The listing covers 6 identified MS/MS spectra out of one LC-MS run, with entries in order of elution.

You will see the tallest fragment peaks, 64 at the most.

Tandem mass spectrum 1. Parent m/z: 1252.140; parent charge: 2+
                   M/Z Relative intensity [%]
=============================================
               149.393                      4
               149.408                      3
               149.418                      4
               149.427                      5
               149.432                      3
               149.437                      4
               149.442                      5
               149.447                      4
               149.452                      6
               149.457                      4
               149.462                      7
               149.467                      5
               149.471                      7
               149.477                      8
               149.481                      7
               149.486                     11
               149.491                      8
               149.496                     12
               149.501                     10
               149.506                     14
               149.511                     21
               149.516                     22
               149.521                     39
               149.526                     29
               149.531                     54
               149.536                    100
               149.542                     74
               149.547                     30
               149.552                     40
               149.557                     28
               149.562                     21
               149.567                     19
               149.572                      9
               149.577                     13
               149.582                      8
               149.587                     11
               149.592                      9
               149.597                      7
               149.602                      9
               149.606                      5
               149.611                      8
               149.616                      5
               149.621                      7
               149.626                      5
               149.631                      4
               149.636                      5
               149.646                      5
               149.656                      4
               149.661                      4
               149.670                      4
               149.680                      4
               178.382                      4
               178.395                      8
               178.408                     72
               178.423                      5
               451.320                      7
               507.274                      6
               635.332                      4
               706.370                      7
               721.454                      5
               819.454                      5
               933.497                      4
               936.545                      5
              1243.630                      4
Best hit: (+304.21)-SDQALNC(+57.02)GGTASTGSAGNVK(+304.21)
Confidence in the match: 0.90
Alternatives: none
Matched peaks: 451.320 (y1), 721.454 (y4), 936.545 (y7), 507.274 (b2), 635.332 (b3), 706.370 (b4), 819.454 (b5), 933.497 (b6), 1243.630 (parent-NH3(2+))

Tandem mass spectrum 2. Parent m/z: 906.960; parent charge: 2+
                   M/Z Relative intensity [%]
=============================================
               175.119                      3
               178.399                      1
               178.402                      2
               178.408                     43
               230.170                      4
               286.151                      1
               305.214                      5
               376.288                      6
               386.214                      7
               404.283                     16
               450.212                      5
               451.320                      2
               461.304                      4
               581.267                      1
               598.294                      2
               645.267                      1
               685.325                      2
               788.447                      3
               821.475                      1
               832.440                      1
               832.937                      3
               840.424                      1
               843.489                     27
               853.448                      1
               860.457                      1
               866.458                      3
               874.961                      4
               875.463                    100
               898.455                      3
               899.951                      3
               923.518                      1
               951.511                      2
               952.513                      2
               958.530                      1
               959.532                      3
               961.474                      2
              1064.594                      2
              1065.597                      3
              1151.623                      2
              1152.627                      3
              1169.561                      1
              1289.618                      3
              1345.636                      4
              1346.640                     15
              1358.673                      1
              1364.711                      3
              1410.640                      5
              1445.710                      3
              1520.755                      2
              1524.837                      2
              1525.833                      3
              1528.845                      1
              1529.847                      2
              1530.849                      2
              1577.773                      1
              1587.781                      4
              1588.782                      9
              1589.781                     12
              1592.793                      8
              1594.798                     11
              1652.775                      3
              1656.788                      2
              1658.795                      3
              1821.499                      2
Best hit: (+304.21)-VGPTEYLSPDM(+15.99)QR
Confidence in the match: 0.90
Alternatives: none
Matched peaks: 175.119 (y1), 450.212 (y3), 404.283 (b1), 461.304 (b2), 788.447 (b5), 951.511 (b6), 1064.594 (b7), 1151.623 (b8), 286.151 (y2-NH3), 386.214 (y3-CH4SO), 598.294 (y5-CH4SO), 645.267 (y5-NH3), 685.325 (y6-CH4SO), 961.474 (y8-CH4SO), 1345.636 (y12-CH4SO), 376.288 (a1), 923.518 (a6), 874.961 (parent-CH4SO(2+)), 305.214 (tag ion), 952.513 (b6 isotope)

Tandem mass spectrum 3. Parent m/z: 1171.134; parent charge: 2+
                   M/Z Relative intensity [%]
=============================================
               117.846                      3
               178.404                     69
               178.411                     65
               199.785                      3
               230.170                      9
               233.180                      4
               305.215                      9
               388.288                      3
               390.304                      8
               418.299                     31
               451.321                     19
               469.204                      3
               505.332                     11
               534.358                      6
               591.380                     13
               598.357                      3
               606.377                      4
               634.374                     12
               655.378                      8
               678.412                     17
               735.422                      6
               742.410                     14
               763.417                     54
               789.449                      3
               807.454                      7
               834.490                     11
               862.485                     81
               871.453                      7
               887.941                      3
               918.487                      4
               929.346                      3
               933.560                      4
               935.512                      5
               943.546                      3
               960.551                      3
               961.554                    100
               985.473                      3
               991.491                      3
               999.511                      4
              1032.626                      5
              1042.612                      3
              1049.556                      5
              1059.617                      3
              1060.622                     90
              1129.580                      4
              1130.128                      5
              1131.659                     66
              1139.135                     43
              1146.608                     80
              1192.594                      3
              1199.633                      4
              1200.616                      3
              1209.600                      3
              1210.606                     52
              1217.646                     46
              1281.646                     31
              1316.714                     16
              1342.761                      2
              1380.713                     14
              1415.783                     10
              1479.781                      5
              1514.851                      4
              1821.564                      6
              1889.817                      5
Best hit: (+304.21)-LSEEVVVAPNQESGM(+15.99)K(+304.21)
Confidence in the match: 0.99
Alternatives: none
Matched peaks: 451.321 (y1), 598.357 (y2), 655.378 (y3), 742.410 (y4), 871.453 (y5), 999.511 (y6), 1210.606 (y8), 1281.646 (y9), 1380.713 (y10), 1479.781 (y11), 418.299 (b1), 505.332 (b2), 634.374 (b3), 763.417 (b4), 862.485 (b5), 961.554 (b6), 1060.622 (b7), 1131.659 (b8), 1342.761 (b10), 534.358 (y2-CH4SO), 591.380 (y3-CH4SO), 678.412 (y4-CH4SO), 807.454 (y5-CH4SO), 935.512 (y6-CH4SO), 1049.556 (y7-CH4SO), 1146.608 (y8-CH4SO), 1192.594 (y8-H2O), 1217.646 (y9-CH4SO), 1316.714 (y10-CH4SO), 1415.783 (y11-CH4SO), 1514.851 (y12-CH4SO), 943.546 (b6-H2O), 1042.612 (b7-H2O), 390.304 (a1), 606.377 (a3), 735.422 (a4), 834.490 (a5), 933.560 (a6), 1032.626 (a7), 1139.135 (parent-CH4SO(2+)), 469.204 (internal PNQE), 305.215 (tag ion)

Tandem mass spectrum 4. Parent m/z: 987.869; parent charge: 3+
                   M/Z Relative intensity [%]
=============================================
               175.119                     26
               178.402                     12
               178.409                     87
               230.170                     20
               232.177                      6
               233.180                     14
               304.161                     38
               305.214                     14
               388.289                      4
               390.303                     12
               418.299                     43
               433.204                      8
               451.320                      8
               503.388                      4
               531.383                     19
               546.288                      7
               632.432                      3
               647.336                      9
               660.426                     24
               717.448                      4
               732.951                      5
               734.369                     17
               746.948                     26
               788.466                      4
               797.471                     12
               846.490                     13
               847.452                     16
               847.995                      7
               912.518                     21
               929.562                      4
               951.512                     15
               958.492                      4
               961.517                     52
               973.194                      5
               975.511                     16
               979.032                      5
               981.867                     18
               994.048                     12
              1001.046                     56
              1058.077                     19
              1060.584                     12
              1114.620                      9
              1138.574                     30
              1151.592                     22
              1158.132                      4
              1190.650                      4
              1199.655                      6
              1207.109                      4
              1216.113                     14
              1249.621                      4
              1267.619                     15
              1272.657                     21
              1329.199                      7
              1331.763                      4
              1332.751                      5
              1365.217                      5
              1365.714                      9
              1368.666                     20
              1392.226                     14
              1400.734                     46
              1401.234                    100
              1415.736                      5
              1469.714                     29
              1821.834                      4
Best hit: (+304.21)-LLEGEDVK(+304.21)TTEYQLSTLEER
Confidence in the match: 0.99
Alternatives: none
Matched peaks: 175.119 (y1), 304.161 (y2), 433.204 (y3), 546.288 (y4), 647.336 (y5), 734.369 (y6), 847.452 (y7), 975.511 (y8), 1138.574 (y9), 1267.619 (y10), 1368.666 (y11), 1469.714 (y12), 951.512 (y13(2+)), 1001.046 (y14(2+)), 1151.592 (y17(2+)), 1216.113 (y18(2+)), 1272.657 (y19(2+)), 418.299 (b1), 531.383 (b2), 660.426 (b3), 717.448 (b4), 846.490 (b5), 961.517 (b6), 1060.584 (b7), 746.948 (b8(2+)), 797.471 (b9(2+)), 847.995 (b10(2+)), 912.518 (b11(2+)), 994.048 (b12(2+)), 1058.077 (b13(2+)), 1114.620 (b14(2+)), 1158.132 (b15(2+)), 958.492 (y8-NH3), 1207.109 (y18-H2O(2+)), 788.466 (b9-H2O(2+)), 1199.655 (b16-H2O(2+)), 390.303 (a1), 503.388 (a2), 632.432 (a3), 981.867 (parent-H2O(3+)), 305.214 (tag ion)

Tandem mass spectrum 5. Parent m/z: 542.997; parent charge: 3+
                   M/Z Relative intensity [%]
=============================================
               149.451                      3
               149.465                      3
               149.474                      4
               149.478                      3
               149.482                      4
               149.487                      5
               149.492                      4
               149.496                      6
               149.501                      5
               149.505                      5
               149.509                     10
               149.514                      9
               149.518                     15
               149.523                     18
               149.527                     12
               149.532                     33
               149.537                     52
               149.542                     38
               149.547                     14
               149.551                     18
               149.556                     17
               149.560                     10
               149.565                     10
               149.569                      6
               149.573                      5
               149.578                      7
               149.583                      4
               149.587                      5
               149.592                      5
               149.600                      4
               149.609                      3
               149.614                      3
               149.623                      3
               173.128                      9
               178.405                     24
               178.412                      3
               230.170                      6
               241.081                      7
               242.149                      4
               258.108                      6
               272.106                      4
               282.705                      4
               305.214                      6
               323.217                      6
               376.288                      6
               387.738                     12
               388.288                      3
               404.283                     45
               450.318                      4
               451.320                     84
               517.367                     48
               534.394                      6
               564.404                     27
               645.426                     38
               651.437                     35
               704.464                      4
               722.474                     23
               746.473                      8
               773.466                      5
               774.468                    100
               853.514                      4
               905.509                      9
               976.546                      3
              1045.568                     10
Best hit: (+304.21)-VLQEMASLK(+304.21)
Confidence in the match: 0.99
Alternatives: none
Matched peaks: 451.320 (y1), 564.404 (y2), 282.705 (y2(2+)), 651.437 (y3), 722.474 (y4), 853.514 (y5), 404.283 (b1), 517.367 (b2), 645.426 (b3), 774.468 (b4), 905.509 (b5), 976.546 (b6), 704.464 (y4-H2O), 1045.568 (b7-H2O), 376.288 (a1), 746.473 (a4), 242.149 (internal LQ), 258.108 (internal QE), 305.214 (tag ion)

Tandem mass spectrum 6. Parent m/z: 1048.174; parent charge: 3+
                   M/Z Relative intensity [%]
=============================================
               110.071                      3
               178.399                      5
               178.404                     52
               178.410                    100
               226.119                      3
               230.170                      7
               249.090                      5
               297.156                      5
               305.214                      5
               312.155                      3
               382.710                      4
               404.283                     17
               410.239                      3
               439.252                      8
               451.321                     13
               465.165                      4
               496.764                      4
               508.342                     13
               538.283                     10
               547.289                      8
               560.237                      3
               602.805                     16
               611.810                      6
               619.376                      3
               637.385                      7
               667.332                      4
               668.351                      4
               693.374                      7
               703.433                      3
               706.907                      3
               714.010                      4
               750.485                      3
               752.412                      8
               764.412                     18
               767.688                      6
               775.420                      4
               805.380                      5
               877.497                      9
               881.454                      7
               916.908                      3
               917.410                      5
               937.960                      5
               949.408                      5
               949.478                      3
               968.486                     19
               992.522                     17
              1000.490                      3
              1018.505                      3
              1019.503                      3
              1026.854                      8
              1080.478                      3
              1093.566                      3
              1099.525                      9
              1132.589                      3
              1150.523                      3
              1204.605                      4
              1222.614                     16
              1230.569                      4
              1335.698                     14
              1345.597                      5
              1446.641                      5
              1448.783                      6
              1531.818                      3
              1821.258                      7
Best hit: (+304.21)-VSSDALDTELLTM(+15.99)TDMMSEDEGK(+304.21)
Confidence in the match: 0.99
Alternatives: none
Matched peaks: 451.321 (y1), 508.342 (y2), 637.385 (y3), 752.412 (y4), 881.454 (y5), 968.486 (y6), 1099.525 (y7), 1230.569 (y8), 1345.597 (y9), 1446.641 (y10), 404.283 (b1), 693.374 (b4), 764.412 (b5), 877.497 (b6), 992.522 (b7), 1093.566 (b8), 1222.614 (b9), 1335.698 (b10), 1448.783 (b11), 619.376 (y3-H2O), 1204.605 (b9-H2O), 1531.818 (b12-H2O), 465.165 (internal TM(+15.99)TD), 305.214 (tag ion)

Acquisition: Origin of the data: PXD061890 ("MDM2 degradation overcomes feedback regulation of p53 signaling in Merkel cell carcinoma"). The specimen is from Homo sapiens. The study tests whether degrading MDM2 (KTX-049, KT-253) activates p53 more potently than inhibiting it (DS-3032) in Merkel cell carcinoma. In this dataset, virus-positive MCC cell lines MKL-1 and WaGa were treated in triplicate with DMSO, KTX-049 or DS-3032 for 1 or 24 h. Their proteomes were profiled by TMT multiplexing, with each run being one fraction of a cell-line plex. Enzymatic digestion was performed using trypsin. Spectra from Orbitrap Fusion Lumos, fragmentation method HCD.